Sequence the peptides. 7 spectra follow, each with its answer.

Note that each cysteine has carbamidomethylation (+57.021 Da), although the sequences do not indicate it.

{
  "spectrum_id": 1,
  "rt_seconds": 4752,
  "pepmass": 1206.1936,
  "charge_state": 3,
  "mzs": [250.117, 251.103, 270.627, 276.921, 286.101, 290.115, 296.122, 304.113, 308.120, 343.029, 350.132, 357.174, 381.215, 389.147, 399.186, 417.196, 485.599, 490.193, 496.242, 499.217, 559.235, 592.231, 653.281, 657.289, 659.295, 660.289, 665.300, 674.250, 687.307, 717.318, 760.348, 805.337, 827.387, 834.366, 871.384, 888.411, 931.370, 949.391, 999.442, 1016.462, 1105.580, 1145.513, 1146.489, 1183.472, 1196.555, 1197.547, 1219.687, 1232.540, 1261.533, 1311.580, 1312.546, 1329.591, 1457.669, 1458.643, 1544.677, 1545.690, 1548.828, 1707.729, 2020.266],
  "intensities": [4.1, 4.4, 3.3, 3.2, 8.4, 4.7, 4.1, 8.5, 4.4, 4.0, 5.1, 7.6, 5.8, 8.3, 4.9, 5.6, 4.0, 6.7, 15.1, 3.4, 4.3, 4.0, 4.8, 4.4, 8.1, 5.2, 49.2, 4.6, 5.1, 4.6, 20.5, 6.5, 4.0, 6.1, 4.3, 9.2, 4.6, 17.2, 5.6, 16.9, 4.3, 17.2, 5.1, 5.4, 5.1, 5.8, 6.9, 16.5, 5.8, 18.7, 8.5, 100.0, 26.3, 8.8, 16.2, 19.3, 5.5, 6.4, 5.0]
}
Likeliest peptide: SDTICDLGGVNELANYGEYSGAPSEQQTYDYAK as its M+1 isotope
Posterior probability: 0.90
Runners-up: none
Modified residues: only the fixed ones | Calculated monoisotopic mass: 3614.5631 Da | Source protein: ATP-citrate synthase (ACLY, P53396)
Fragment ions: 381.215 [y3 +YAK] | 496.242 [y4 +D] | 659.295 [y5 +Y] | 760.348 [y6 +T] | 888.411 [y7 +Q] | 1016.462 [y8 +Q] | 1145.513 [y9 +E] | 1232.540 [y10 +S] | 1329.591 [y11 +P] | 665.300 [y11++] | 1457.669 [y13 +GA] | 1544.677 [y14 +S] | 1707.729 [y15 +Y] | 304.113 [b3 +SDT] | 417.196 [b4 +I] | 805.337 [b7 +CDL] | 1261.533 [b12] | 871.384 [y7-NH3] | 999.442 [y8-NH3] | 1311.580 [y11-H2O] | 1312.546 [y11-NH3] | 286.101 [b3-H2O] | 399.186 [b4-H2O] | 674.250 [b6-H2O] | 251.103 [int YS] | 350.132 [int YGE] | 357.174 [int NEL] | 389.147 [int ICD] | 490.193 [int DTIC] | 1545.690 [y14 isotope]

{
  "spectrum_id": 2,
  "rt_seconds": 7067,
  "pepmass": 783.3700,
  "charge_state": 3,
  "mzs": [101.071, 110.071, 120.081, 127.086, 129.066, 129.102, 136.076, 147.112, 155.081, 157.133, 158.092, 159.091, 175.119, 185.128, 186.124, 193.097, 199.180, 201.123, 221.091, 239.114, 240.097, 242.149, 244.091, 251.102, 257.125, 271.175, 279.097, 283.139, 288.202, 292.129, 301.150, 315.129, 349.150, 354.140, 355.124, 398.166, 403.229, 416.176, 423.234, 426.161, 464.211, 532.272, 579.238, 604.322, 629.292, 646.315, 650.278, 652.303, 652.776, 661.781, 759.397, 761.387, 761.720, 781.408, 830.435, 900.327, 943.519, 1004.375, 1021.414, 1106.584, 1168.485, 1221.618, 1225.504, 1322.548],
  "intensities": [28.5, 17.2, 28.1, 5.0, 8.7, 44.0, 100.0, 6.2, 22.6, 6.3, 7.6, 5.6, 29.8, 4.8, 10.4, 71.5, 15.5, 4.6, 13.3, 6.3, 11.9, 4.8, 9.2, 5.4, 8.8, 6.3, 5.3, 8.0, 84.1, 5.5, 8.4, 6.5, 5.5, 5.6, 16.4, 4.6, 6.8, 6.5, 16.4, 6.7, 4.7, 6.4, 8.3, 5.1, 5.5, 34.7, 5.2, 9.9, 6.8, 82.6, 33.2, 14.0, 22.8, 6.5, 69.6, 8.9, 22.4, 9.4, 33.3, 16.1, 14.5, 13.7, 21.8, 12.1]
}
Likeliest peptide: (+42.01)-GHDQLAYDGKDYIALNEDLR
Posterior probability: 0.90
Runners-up: none
Modified residues: acetylation on the N-terminus | Calculated monoisotopic mass: 2347.1081 Da
Fragment ions: 175.119 [y1 +R] | 288.202 [y2 +L] | 403.229 [y3 +D] | 532.272 [y4 +E] | 646.315 [y5 +N] | 759.397 [y6 +L] | 830.435 [y7 +A] | 943.519 [y8 +I] | 1106.584 [y9 +Y] | 1221.618 [y10 +D] | 761.387 [y13++ +DGK] | 158.092 [y1-NH3] | 271.175 [y2-NH3] | 629.292 [y5-NH3] | 1225.504 [b11-NH3] | 157.133 [int LA-CO] | 185.128 [int LA] | 186.124 [int GK] | 242.149 [int QL] | 244.091 [int DQ] | 251.102 [int YD-CO] | 279.097 [int YD] | 301.150 [int DGK] | 416.176 [int DGKD] | 464.211 [int YDGK] | 101.071 [Q immonium] | 110.071 [H immonium] | 136.076 [Y immonium]

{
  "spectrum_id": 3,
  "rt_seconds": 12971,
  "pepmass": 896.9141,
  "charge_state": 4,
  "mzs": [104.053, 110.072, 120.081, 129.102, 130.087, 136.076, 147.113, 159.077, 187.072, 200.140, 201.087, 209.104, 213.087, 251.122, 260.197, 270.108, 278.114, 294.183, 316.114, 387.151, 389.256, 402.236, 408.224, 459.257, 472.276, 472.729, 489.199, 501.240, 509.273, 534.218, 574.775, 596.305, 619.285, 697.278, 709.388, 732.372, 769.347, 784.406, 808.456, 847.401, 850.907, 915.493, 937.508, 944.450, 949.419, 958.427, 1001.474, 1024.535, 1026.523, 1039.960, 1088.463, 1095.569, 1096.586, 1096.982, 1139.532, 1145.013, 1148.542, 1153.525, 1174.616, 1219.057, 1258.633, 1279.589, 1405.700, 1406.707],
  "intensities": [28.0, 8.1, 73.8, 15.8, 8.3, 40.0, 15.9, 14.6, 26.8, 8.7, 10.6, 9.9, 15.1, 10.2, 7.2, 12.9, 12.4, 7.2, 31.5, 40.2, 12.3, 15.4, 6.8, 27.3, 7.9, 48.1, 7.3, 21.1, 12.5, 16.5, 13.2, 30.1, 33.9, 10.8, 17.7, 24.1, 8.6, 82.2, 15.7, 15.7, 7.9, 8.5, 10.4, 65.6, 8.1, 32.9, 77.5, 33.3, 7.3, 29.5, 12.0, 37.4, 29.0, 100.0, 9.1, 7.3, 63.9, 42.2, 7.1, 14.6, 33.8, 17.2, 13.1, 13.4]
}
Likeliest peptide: KLFPNSLDQTDMHGDSEYNIMFGPDICGPGTK
Posterior probability: 0.90
Runners-up: none
Modified residues: only the fixed ones | Calculated monoisotopic mass: 3583.6058 Da | Source protein: Calreticulin (CALR, P27797)
Fragment ions: 147.113 [y1 +K] | 402.236 [y4 +PGT] | 459.257 [y5 +G] | 619.285 [y6 +C] | 732.372 [y7 +I] | 847.401 [y8 +D] | 944.450 [y9 +P] | 472.729 [y9++] | 1001.474 [y10 +G] | 501.240 [y10++] | 1148.542 [y11 +F] | 574.775 [y11++] | 1279.589 [y12 +M] | 389.256 [b3 +KLF] | 915.493 [b8] | 958.427 [b17++] | 1039.960 [b18++ +Y] | 1096.982 [b19++ +N] | 1153.525 [b20++ +I] | 769.347 [b20+++] | 129.102 [y1-H2O] | 130.087 [y1-NH3] | 1026.523 [b9-NH3] | 949.419 [b17-H2O++] | 1088.463 [b19-NH3++] | 1145.013 [b20-NH3++] | 159.077 [int GT] | 213.087 [int PD] | 270.108 [int GPD] | 278.114 [int YN] | 104.053 [M immonium] | 110.072 [H immonium] | 120.081 [F immonium] | 136.076 [Y immonium]

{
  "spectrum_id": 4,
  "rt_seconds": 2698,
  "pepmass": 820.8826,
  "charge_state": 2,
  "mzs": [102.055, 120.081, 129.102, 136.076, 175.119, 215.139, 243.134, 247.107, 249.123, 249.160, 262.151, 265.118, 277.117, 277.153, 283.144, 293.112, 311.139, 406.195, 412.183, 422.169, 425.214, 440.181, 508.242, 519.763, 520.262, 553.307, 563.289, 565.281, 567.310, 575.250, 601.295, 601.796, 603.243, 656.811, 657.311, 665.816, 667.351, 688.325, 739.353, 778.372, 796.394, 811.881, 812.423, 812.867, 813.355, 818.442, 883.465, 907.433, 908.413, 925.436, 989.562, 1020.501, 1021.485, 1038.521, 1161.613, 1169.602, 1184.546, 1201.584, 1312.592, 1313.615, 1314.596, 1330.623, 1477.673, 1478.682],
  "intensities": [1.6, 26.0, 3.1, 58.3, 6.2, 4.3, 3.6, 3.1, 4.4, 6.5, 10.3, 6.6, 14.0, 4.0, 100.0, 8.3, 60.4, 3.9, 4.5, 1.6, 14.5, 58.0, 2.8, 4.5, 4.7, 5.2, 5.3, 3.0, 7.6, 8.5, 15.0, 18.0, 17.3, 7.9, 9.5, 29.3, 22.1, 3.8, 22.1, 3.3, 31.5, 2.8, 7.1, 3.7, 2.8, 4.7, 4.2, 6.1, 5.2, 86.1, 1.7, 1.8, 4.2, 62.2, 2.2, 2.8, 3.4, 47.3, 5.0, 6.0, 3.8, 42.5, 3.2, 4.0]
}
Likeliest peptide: YFEYIEENKYSR
Posterior probability: 0.99
Runners-up: none
Modified residues: none | Calculated monoisotopic mass: 1639.7518 Da | Source protein: Heterogeneous nuclear ribonucleoprotein U (HNRNPU, Q00839)
Fragment ions: 175.119 [y1 +R] | 262.151 [y2 +S] | 425.214 [y3 +Y] | 553.307 [y4 +K] | 667.351 [y5 +N] | 796.394 [y6 +E] | 925.436 [y7 +E] | 1038.521 [y8 +I] | 519.763 [y8++] | 1201.584 [y9 +Y] | 601.295 [y9++] | 1330.623 [y10 +E] | 665.816 [y10++] | 739.353 [y11++ +F] | 311.139 [b2 +YF] | 440.181 [b3 +E] | 603.243 [b4 +Y] | 907.433 [y7-H2O] | 908.413 [y7-NH3] | 1020.501 [y8-H2O] | 1021.485 [y8-NH3] | 1184.546 [y9-NH3] | 656.811 [y10-H2O++] | 422.169 [b3-H2O] | 283.144 [a2] | 412.183 [a3] | 575.250 [a4] | 811.881 [p-H2O++] | 215.139 [int IE-CO] | 243.134 [int IE] | 249.123 [int FE-CO] | 249.160 [int YI-CO] | 265.118 [int EY-CO] | 277.117 [int FE] | 277.153 [int YI] | 293.112 [int EY] | 406.195 [int EYI] | 102.055 [E immonium] | 120.081 [F immonium] | 136.076 [Y immonium] | 520.262 [y8++ isotope] | 601.796 [y9++ isotope] | 657.311 [y10-H2O++ isotope]

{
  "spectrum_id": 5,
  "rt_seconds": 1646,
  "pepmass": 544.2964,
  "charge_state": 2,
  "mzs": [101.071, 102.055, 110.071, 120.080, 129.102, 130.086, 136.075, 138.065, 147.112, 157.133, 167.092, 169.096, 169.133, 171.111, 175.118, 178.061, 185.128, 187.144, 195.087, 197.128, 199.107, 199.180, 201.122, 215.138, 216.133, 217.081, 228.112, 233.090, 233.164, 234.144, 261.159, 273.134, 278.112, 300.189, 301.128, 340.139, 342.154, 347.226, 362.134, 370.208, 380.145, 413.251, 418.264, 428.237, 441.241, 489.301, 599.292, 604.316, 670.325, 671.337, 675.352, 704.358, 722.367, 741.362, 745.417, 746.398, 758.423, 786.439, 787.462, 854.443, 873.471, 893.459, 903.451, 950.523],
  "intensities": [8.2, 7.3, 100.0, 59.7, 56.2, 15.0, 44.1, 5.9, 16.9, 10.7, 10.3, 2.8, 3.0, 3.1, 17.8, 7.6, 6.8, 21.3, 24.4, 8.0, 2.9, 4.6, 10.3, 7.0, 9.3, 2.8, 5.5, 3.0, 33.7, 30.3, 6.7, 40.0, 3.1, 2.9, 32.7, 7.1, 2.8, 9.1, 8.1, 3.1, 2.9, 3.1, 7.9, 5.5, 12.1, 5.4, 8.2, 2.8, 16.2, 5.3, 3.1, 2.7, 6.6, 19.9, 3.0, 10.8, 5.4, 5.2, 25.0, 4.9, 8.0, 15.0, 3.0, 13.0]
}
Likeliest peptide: HYGGLAAALSK
Posterior probability: 0.99
Runners-up: none
Modified residues: none | Calculated monoisotopic mass: 1086.5822 Da | Source protein: Protein mono-ADP-ribosyltransferase PARP14 (PARP14, Q460N5)
Fragment ions: 147.112 [y1 +K] | 234.144 [y2 +S] | 347.226 [y3 +L] | 418.264 [y4 +A] | 489.301 [y5 +A] | 787.462 [y9] | 950.523 [y10 +Y] | 301.128 [b2 +HY] | 599.292 [b6] | 670.325 [b7 +A] | 741.362 [b8 +A] | 854.443 [b9 +L] | 129.102 [y1-H2O] | 130.086 [y1-NH3] | 216.133 [y2-H2O] | 340.139 [b3-H2O] | 273.134 [a2] | 157.133 [int LA-CO] | 171.111 [int GL] | 185.128 [int LA] | 201.122 [int LS] | 278.112 [int YGG] | 110.071 [H immonium] | 136.075 [Y immonium]

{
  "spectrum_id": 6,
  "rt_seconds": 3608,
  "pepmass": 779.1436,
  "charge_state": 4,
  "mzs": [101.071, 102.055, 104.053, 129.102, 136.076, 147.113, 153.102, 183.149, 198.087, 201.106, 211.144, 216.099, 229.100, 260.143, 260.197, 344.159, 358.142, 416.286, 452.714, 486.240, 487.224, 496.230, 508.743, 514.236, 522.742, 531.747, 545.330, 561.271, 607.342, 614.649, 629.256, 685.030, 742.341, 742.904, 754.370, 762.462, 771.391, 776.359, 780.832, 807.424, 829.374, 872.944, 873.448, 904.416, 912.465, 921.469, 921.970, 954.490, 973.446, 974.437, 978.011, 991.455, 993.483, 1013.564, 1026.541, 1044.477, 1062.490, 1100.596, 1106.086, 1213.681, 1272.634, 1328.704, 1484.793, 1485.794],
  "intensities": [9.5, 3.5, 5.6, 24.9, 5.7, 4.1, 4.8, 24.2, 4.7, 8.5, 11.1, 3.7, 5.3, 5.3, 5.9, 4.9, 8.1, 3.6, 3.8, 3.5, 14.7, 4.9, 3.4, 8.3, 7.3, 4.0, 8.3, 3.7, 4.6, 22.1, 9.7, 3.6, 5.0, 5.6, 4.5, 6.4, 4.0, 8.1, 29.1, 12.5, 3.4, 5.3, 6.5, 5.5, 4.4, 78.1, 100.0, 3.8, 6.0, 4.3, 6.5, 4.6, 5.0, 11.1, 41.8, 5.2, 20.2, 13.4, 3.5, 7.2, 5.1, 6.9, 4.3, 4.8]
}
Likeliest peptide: MKATESGAQSAPLPMEGVDISPKQDEGVLK
Posterior probability: 0.99
Runners-up: none
Modified residues: none | Calculated monoisotopic mass: 3112.5421 Da | Source protein: Peptidyl-prolyl cis-trans isomerase FKBP4 (FKBP4, Q02790)
Fragment ions: 147.113 [y1 +K] | 260.197 [y2 +L] | 416.286 [y4 +GV] | 545.330 [y5 +E] | 1013.564 [y9] | 1100.596 [y10 +S] | 1213.681 [y11 +I] | 607.342 [y11++] | 1328.704 [y12 +D] | 1484.793 [y14 +GV] | 742.904 [y14++] | 807.424 [y15++ +E] | 872.944 [y16++ +M] | 921.469 [y17++ +P] | 614.649 [y17+++] | 978.011 [y18++ +L] | 1026.541 [y19++ +P] | 260.143 [b2 +MK] | 561.271 [b5 +ATE] | 776.359 [b8 +SGA] | 904.416 [b9 +Q] | 452.714 [b9++] | 991.455 [b10 +S] | 496.230 [b10++] | 1062.490 [b11 +A] | 531.747 [b11++] | 1272.634 [b13 +PL] | 129.102 [y1-H2O] | 771.391 [y7-NH3] | 912.465 [y17-H2O++] | 344.159 [b7-H2O++] | 973.446 [b10-H2O] | 487.224 [b10-H2O++] | 1044.477 [b11-H2O] | 522.742 [b11-H2O++] | 183.149 [int PL-CO] | 198.087 [int QS-H2O] | 201.106 [int PM-CO] | 211.144 [int PL] | 216.099 [int QS] | 229.100 [int PM] | 358.142 [int PME] | 514.236 [int PMEGV] | 101.071 [Q immonium] | 102.055 [E immonium] | 104.053 [M immonium] | 873.448 [y16++ isotope] | 921.970 [y17++ isotope] | 1485.794 [y14 isotope]

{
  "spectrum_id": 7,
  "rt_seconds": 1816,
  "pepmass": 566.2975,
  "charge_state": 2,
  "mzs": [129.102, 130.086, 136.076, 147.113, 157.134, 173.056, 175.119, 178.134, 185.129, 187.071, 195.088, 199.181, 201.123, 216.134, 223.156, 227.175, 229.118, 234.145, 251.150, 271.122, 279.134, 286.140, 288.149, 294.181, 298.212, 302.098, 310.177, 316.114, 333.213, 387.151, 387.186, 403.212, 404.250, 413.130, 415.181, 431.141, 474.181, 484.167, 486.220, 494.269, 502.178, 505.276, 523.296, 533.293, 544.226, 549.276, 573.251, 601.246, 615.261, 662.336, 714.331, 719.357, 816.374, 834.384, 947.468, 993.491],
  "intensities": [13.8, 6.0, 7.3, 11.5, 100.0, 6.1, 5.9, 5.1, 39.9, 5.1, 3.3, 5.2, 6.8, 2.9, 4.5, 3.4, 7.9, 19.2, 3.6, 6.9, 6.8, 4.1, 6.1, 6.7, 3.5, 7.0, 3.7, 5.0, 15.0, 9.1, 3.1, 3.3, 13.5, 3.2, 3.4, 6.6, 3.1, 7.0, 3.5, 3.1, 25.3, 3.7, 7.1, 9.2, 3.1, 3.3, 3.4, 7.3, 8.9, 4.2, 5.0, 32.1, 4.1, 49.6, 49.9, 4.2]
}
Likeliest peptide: AILDGEEAVSK
Posterior probability: 0.99
Runners-up: none
Modified residues: none | Calculated monoisotopic mass: 1130.5819 Da | Source protein: Abasic site processing protein HMCES (HMCES, Q96FZ2)
Fragment ions: 147.113 [y1 +K] | 234.145 [y2 +S] | 333.213 [y3 +V] | 404.250 [y4 +A] | 533.293 [y5 +E] | 662.336 [y6 +E] | 719.357 [y7 +G] | 834.384 [y8 +D] | 947.468 [y9 +L] | 185.129 [b2 +AI] | 298.212 [b3 +L] | 129.102 [y1-H2O] | 130.086 [y1-NH3] | 216.134 [y2-H2O] | 816.374 [y8-H2O] | 157.134 [a2] | 173.056 [int DG] | 187.071 [int GE] | 199.181 [int IL-CO] | 201.123 [int LD-CO] | 227.175 [int IL] | 229.118 [int LD] | 286.140 [int LDG] | 302.098 [int DGE] | 316.114 [int GEE] | 387.151 [int GEEA] | 387.186 [int EAVS] | 415.181 [int LDGE] | 431.141 [int DGEE]

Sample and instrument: This sample is of Homo sapiens origin. Peptides were fragmented with HCD.